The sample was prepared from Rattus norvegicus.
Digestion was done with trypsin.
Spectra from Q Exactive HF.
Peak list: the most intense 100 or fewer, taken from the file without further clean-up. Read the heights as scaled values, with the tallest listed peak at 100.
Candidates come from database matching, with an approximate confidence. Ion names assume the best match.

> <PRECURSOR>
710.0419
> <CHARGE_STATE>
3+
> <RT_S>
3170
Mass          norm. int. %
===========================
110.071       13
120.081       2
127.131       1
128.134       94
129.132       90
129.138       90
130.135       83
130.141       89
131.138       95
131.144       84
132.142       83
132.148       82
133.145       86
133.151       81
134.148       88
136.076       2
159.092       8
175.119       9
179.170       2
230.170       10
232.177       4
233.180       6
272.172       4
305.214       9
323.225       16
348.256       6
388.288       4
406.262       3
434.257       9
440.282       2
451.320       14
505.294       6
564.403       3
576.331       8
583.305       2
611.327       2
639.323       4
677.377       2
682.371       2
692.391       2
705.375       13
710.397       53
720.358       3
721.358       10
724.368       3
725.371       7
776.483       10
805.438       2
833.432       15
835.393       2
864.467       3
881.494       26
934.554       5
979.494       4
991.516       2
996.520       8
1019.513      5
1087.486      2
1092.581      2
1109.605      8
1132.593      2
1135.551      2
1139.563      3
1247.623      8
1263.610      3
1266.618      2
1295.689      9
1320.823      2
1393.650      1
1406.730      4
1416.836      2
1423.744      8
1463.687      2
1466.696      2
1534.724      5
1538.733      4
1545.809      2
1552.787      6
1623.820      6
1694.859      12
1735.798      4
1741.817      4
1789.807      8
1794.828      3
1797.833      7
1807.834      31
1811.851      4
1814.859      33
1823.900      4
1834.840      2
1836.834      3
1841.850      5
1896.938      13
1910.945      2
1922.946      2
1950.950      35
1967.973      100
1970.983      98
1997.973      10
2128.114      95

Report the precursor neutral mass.
First m/z − 1.00728, then × 3: 2127.104 Da.

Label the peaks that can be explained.
- 175.12: y1 +R
- 881.49: y4 +NC(cam)K(tmtpro)
- 996.52: y5 +D
- 1109.61: y6 +L
- 1295.69: y7 +W
- 1423.74: y8 +Q
- 1552.79: y9 +E
- 1623.82: y10 +A
- 1694.86: y11 +A
- 434.26: b1 +(tmtpro)-E
- 505.29: b2 +A
- 576.33: b3 +A
- 705.38: b4 +E
- 833.43: b5 +Q
- 1019.51: b6 +W
- 1132.59: b7 +L
- 1247.62: b8 +D
- 864.47: y4-NH3
- 979.49: y5-NH3
- 1092.58: y6-NH3
- 406.26: a1
- 677.38: a4
- 805.44: a5
- 991.52: a6
- 2128.11: parent
- 159.09: Imm-W
- 305.21: intact tag
- 127.13: reporter ion
- 128.13: reporter ion
- 129.13: reporter ion
- 129.14: reporter ion
- 130.14: reporter ion
- 130.14: reporter ion
- 131.14: reporter ion
- 131.14: reporter ion
- 132.14: reporter ion
- 132.15: reporter ion
- 133.15: reporter ion
- 133.15: reporter ion
- 134.15: reporter ion

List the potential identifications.
* (tmtpro)-EAAEQWLDNC(cam)K(tmtpro)R, 0.99